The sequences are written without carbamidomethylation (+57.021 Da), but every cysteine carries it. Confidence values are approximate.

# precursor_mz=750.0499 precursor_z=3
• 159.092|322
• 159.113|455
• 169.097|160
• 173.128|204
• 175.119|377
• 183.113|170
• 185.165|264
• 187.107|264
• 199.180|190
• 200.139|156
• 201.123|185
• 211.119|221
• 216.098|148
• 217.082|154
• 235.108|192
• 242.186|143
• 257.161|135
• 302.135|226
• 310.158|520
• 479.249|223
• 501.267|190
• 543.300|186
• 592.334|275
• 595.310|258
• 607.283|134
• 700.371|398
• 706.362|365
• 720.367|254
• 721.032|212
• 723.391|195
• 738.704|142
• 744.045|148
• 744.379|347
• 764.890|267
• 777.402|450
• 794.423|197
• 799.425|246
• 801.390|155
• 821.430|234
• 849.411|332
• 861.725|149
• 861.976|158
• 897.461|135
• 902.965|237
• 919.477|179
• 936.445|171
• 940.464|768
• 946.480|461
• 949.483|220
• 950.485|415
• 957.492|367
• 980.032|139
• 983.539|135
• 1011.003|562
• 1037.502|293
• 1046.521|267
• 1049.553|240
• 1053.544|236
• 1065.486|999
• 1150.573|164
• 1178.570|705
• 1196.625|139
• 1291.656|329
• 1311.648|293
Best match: ARESYIESELIYAYARTGR
Probability: 99%
Other contenders: none close
Precursor error: -0.2 ppm; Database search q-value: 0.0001; From protein: Clathrin heavy chain (Chc, P29742); Organism: Drosophila melanogaster; Residues the ladder does not order: A1-R2, Y14-G18
Ion assignments: 175.119 [y1], 211.119 [b2-NH3], 217.082 [internal-ES], 235.108 [internal-YA], 479.249 [y8^2], 543.300 [y5-NH3], 592.334 [y10^2], 607.283 [b5], 700.371 [y12^2], 706.362 [y6-NH3], 720.367 [b6], 723.391 [y6], 744.045 [prec-H2O^3], 744.379 [prec-NH3^3], 764.890 [y13^2], 777.402 [y7-NH3], 794.423 [y7], 821.430 [y14^2], 849.411 [b7], 902.965 [y15^2], 936.445 [b8], 940.464 [y8-NH3], 946.480 [y16^2], 949.483 [b16-H2O^2], 957.492 [y8], 1011.003 [y17^2], 1053.544 [y9-NH3], 1065.486 [b9], 1150.573 [a10], 1178.570 [b10], 1291.656 [b11]

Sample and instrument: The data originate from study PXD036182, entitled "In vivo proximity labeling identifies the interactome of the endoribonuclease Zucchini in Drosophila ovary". This sample is of Drosophila melanogaster origin. TurboID proximity labeling in Drosophila ovaries was used to map the proximal proteome of the piRNA biogenesis endoribonuclease Zucchini (Zuc). Biotinylated peptides from ovaries expressing Zuc-TurboID were compared with a control TurboID construct, here a nuclear export signal (NES) TurboID. The sample: material: ovary; genotype: transgenic Zucchini-TurboID; treatment: bait: Zucchini-TurboID; extract: streptavidin-enriched biotinylated peptides. enzyme=trypsin. Tandem mass spectra were obtained on Orbitrap Eclipse by means of HCD fragmentation.